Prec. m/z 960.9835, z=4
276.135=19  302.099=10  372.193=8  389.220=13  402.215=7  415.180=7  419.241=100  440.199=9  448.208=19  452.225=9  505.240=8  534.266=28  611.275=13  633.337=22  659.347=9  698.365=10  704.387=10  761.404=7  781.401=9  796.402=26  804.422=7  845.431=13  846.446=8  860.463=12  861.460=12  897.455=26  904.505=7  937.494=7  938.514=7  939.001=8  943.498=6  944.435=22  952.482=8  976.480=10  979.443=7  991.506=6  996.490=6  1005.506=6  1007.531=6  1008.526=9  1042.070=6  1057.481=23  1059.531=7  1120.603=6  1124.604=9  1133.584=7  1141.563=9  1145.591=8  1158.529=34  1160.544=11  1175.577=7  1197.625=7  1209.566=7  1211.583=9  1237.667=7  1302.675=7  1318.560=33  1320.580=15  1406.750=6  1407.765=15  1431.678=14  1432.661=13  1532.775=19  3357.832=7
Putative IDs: no reliable match
Measured neutral mass: 3839.905 Da

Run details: The sample derives from Bombyx mori. Sample conditions: material: whole animal; time: egg, freshly laid (white); stage: egg. The protease used was trypsin. The fragmentation method was HCD, and the measurements were made on Orbitrap Exploris 480.